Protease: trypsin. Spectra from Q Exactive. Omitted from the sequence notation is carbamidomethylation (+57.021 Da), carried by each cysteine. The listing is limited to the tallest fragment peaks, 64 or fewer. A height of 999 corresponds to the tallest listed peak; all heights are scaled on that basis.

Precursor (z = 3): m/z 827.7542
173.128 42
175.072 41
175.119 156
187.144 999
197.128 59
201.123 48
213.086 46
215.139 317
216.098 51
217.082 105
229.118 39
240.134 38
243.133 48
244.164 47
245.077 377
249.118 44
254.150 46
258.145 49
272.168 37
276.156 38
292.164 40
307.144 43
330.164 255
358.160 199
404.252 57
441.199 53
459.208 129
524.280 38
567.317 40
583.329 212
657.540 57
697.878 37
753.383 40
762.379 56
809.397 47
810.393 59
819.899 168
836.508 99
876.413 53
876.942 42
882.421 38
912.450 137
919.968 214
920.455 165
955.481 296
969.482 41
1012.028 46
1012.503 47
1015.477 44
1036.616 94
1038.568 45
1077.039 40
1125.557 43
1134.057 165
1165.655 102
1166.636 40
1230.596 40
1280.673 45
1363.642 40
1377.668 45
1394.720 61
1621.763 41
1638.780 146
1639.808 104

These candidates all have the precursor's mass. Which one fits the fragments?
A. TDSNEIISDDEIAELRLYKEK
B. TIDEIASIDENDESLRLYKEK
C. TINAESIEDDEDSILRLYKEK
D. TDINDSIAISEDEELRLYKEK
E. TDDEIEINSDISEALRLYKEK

Selected: B, TIDEIASIDENDESLRLYKEK. Counting the matched b and y ions gives 5 for A, 20 for B, 8 for C, 6 for D and 5 for E.

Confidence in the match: very high, 99%
Fragment ions:
- int. SI-CO, 173.13
- a2, 187.14
- b2-H2O, 197.13
- int. SI, 201.12
- b2, 215.14
- int. ES, 217.08
- int. ID, 229.12
- int. EI, 243.13
- int. DE, 245.08
- y2-H2O, 258.15
- y2, 276.16
- int. YK, 292.16
- b3, 330.16
- int. IDE, 358.16
- y3, 404.25
- b4-H2O, 441.20
- b4, 459.21
- y4, 567.32
- y9²⁺, 583.33
- y11²⁺, 697.88
- y12-H2O²⁺, 753.38
- y12²⁺, 762.38
- y13²⁺, 819.90
- y6, 836.51
- y15²⁺, 919.97
- y16²⁺, 955.48
- y17²⁺, 1012.03
- y8, 1036.62
- y19-NH3²⁺, 1125.56
- y19²⁺, 1134.06
- y9, 1165.66
- y10, 1280.67
- y11, 1394.72
- y13-NH3, 1621.76
- y13, 1638.78